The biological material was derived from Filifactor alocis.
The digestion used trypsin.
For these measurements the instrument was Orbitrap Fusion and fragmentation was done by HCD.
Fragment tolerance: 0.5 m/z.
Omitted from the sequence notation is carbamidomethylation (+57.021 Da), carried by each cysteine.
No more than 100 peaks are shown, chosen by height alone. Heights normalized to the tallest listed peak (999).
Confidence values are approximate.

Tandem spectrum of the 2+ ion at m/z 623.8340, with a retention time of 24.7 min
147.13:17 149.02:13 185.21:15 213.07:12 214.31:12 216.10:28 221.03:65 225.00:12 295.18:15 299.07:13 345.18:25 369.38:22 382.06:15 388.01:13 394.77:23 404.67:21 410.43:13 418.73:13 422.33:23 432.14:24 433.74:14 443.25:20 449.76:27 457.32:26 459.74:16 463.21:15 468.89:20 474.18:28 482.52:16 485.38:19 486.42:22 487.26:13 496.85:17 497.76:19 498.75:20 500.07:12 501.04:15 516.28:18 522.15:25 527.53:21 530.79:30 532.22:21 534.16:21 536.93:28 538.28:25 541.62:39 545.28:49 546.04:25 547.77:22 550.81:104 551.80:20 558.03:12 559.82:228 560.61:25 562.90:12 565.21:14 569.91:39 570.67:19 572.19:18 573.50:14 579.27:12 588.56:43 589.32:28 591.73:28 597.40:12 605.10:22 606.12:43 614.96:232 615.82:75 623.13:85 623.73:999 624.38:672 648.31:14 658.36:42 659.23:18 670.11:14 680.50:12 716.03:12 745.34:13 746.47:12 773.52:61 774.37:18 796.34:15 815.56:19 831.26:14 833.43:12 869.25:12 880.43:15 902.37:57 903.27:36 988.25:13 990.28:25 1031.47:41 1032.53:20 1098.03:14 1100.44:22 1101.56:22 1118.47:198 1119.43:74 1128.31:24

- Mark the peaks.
  147.13  y1
432.14  y3
545.28  y4
658.36  y5
773.52  y6
902.37  y7
1031.47  y8
516.28  y8++
1118.47  y9
559.82  y9++
216.10  b2
345.18  b3
474.18  b4
1100.44  b9
572.19  b5-NH3
550.81  b9++ or y9-H2O++
614.96  parent-H2O++
659.23  y5 iso1
774.37  y6 iso1
903.27  y7 iso1
1032.53  y8 iso1
1119.43  y9 iso1

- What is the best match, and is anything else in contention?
  KSEEDILREK [very strong, 99%]